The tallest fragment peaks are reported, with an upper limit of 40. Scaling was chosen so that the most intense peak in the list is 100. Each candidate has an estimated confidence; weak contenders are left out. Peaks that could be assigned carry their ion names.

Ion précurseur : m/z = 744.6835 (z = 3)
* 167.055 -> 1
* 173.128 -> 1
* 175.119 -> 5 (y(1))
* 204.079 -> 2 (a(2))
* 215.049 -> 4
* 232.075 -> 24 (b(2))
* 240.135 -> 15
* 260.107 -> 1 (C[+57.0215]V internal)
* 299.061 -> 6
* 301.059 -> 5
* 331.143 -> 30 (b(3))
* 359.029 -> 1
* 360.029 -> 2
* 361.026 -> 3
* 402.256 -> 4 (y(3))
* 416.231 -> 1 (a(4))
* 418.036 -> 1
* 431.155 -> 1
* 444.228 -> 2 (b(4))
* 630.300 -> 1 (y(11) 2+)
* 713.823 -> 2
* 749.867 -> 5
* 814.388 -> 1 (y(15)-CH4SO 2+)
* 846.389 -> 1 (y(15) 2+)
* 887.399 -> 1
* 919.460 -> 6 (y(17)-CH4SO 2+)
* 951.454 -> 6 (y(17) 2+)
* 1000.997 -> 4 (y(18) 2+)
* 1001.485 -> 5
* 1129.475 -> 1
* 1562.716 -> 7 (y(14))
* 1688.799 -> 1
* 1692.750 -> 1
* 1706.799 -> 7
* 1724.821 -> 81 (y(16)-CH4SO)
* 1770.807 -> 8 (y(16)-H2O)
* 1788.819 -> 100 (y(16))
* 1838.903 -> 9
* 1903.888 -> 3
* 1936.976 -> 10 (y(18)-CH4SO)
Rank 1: AC[+57.0215]VIPEGM[+15.9949]VIGENAEEDARR 90%
Modified residues: carbamidomethylation on C2 and oxidation on M8
Monoisotopic mass: 2231.0311 Da
Intensity explained: 79%
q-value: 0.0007
Order taken from the database: A1-C2, G7-V9, I10-D17, A18-R19

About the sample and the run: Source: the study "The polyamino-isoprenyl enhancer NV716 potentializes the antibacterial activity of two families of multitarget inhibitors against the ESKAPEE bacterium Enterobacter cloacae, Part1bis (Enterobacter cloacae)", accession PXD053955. Sample: Enterobacter cloacae. Sample details: strain: ATCC 23355; material: cell lysate; extract: streptavidin enrichment of click-labelled proteins. For digestion, trypsin was used. Spectrometer: Q Exactive Plus. Peaks come from MaxQuant's processed lists, in which most multiply charged fragments are given as 1+.